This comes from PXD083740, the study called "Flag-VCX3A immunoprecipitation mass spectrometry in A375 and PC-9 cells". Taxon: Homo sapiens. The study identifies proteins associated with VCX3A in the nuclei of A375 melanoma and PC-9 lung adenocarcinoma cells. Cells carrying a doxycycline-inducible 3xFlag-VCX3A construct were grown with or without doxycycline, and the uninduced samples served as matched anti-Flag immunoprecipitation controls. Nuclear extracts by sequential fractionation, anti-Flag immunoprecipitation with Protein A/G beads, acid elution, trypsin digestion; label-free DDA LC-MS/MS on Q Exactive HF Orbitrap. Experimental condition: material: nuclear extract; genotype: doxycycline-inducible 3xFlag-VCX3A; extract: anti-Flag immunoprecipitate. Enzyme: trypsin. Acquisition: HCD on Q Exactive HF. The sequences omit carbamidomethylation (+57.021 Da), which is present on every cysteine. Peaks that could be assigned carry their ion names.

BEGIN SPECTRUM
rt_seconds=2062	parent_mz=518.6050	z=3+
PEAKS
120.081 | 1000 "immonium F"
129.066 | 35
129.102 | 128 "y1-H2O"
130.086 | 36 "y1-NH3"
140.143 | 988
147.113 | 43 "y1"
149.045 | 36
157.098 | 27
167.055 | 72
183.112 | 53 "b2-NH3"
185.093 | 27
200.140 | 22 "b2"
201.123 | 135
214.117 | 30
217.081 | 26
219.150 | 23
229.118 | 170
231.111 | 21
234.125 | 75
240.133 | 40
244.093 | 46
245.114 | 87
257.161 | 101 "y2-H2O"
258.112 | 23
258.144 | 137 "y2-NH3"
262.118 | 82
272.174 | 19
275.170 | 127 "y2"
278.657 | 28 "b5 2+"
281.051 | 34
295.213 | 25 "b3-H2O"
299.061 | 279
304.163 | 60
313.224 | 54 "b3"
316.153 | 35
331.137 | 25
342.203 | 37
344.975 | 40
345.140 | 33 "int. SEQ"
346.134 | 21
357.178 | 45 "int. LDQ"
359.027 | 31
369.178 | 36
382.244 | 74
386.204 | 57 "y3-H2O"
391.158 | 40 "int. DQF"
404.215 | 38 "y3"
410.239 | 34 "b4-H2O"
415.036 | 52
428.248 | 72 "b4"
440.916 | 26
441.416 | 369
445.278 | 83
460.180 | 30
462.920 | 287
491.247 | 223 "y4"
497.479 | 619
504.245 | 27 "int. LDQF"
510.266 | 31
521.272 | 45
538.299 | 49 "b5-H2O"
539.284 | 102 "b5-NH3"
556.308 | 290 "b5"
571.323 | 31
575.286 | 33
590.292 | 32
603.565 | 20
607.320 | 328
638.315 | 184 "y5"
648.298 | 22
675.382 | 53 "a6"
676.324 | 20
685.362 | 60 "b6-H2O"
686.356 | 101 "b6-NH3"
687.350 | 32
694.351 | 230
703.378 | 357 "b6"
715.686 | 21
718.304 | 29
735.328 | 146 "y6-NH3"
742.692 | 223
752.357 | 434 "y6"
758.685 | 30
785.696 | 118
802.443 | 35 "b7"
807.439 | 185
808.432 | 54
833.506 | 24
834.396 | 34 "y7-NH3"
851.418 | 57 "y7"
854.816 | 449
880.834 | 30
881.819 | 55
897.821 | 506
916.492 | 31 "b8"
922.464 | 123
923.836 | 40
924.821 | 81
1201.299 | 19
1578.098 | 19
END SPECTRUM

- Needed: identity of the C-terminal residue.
  K (lysine).

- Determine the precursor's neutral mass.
  Take the m/z, subtract 1.00728, multiply what remains by 3, and you get 1552.793 Da.

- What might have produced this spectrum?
  KALDQFVNFSEQK
Reliability: secure, 99%

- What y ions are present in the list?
  y1, y2, y3, y4, y5, y6 and y7.

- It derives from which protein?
  Structural maintenance of chromosomes protein 3 (SMC3, Q9UQE7), residues 985 to 997.

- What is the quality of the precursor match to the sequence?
  A theoretical m/z of 518.6035 puts the error at +3.0 ppm.

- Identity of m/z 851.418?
  m/z 851.418 is due to y7, that is, the last 7 residues (VNFSEQK), charge 1+.